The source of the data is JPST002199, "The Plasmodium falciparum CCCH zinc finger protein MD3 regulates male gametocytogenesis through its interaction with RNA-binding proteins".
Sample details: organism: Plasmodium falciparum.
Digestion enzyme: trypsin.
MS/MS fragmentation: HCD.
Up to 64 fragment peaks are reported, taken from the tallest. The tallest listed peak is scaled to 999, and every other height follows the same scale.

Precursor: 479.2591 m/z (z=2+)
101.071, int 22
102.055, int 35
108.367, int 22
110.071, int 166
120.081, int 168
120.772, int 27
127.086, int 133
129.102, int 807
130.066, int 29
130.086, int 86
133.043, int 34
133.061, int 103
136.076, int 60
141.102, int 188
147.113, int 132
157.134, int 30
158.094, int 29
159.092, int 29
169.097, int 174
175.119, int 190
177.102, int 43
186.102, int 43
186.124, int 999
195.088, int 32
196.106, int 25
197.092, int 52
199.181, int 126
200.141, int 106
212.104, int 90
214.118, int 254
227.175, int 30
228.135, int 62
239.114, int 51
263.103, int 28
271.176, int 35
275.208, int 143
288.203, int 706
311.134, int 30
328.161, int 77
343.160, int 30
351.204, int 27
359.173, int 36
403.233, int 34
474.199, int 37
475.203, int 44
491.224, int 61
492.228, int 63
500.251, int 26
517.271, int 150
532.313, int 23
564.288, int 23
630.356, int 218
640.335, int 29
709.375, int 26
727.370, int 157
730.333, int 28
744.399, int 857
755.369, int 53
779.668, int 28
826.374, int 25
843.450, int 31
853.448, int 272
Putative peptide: NVNINDIR (secure)
Modified residues: none; Monoisotopic mass: 956.5039 Da; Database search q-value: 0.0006; Neutral mass: 956.504 Da; Order taken from the database: N1-V2
Peaks accounted for:
- 158.094: y1-NH3
- 175.119: y1
- 186.124: a2
- 196.106: b2-H2O
- 197.092: b2-NH3
- 200.141: int. NI-CO
- 214.118: b2
- 228.135: int. NI
- 271.176: y2-NH3
- 288.203: y2
- 311.134: b3-NH3
- 328.161: b3
- 343.160: int. IND
- 403.233: y3
- 500.251: y4-NH3
- 517.271: y4
- 630.356: y5
- 727.370: y6-NH3
- 744.399: y6